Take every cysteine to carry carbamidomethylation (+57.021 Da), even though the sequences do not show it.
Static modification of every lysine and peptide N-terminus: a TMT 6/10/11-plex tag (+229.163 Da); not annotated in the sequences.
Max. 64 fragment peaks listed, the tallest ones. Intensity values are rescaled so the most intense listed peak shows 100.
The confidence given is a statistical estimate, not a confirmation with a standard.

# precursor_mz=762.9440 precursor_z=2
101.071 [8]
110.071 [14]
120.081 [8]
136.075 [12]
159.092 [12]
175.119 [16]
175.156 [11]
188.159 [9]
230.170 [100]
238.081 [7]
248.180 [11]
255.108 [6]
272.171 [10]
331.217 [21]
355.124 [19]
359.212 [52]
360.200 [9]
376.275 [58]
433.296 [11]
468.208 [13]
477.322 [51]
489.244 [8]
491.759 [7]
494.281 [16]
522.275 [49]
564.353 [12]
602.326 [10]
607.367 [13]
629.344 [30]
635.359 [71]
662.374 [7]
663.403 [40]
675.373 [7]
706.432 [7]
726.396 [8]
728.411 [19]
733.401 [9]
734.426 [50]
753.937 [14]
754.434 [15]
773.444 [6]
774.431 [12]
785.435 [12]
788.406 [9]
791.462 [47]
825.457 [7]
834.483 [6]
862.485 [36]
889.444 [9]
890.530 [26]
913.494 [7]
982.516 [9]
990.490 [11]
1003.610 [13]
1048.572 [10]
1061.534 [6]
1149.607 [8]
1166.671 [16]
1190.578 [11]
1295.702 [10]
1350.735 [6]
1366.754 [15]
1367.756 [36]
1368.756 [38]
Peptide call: EYLVQWTK (very strong, 99%)
Modified residues: only the fixed ones
Elemental formula: C67[13C]8H115N13[15N]2O18
Calculated monoisotopic mass: 1523.8754 Da
Bonds covered: 7 of 7
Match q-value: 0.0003
From protein: Phosphate ABC transporter substrate-binding protein (D0Y83_10055, A0A3T1CID2)
Protein's organism: Qipengyuania flava
Neutral mass: 1523.873 Da
Interpreted peaks:
101.071 [8] immonium Q
110.071 [14] ?
120.081 [8] ?
136.075 [12] immonium Y
159.092 [12] immonium W
175.119 [16] ?
175.156 [11] ?
188.159 [9] ?
230.170 [100] tag ion
238.081 [7] ?
248.180 [11] ?
255.108 [6] ?
272.171 [10] ?
331.217 [21] a1
355.124 [19] ?
359.212 [52] b1
360.200 [9] ?
376.275 [58] y1
433.296 [11] ?
468.208 [13] ?
477.322 [51] y2
489.244 [8] ?
491.759 [7] ?
494.281 [16] a2
522.275 [49] b2
564.353 [12] ?
602.326 [10] ?
607.367 [13] a3
629.344 [30] ?
635.359 [71] b3
662.374 [7] ?
663.403 [40] y3
675.373 [7] ?
706.432 [7] a4
726.396 [8] ?
728.411 [19] ?
733.401 [9] ?
734.426 [50] b4
753.937 [14] parent-H2O^2
754.434 [15] parent-NH3^2
773.444 [6] y4-H2O
774.431 [12] y4-NH3
785.435 [12] ?
788.406 [9] ?
791.462 [47] y4
825.457 [7] ?
834.483 [6] ?
862.485 [36] b5
889.444 [9] ?
890.530 [26] y5
913.494 [7] ?
982.516 [9] ?
990.490 [11] ?
1003.610 [13] y6
1048.572 [10] b6
1061.534 [6] ?
1149.607 [8] b7
1166.671 [16] y7
1190.578 [11] ?
1295.702 [10] ?
1350.735 [6] ?
1366.754 [15] ?
1367.756 [36] ?
1368.756 [38] ?
Probable co-eluting peptide: GNIDVGQSVEATTWIEGGAR (3+, m/z 763.73): y1 175.119, y4 360.200, y5 489.244, y6 602.326, b4 629.344, b5 728.411, b6 785.435, y7 788.406, y8 889.444, b7 913.494, y10 1061.534, y11 1190.578

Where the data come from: The sample material stems from Qipengyuania flava. Conditions of this sample: strain: 21-3; genome: CP032228; material: cells; genotype: wild type; medium: 2216E marine broth in artificial seawater. Protein cleavage by trypsin. For these measurements the instrument was Q Exactive Plus and fragmentation was done by HCD.